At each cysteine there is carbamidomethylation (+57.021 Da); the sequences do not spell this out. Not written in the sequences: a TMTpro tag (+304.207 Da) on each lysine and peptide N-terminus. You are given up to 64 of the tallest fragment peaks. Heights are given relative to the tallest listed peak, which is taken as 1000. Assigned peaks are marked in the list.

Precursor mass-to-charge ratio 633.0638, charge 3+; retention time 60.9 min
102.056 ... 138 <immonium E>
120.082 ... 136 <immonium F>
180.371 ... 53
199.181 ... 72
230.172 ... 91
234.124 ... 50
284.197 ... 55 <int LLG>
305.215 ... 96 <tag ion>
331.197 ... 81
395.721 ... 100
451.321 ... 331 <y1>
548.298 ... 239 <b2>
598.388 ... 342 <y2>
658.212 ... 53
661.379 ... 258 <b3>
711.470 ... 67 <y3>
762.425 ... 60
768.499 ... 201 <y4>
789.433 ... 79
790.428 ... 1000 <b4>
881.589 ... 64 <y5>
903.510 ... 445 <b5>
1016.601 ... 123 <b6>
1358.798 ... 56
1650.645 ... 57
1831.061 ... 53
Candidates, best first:
1. DQLELLLGLFK [very high]
Mods: only the fixed ones
Calculated monoisotopic mass: 1896.1581 Da
Mass error: +6.0 ppm
Explained intensity: 81%
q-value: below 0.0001
Species: Mus musculus

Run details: Sample origin: Mus musculus. The sample: material: medial prefrontal cortex. The proteins were cleaved with trypsin. The data come from Orbitrap Fusion Lumos.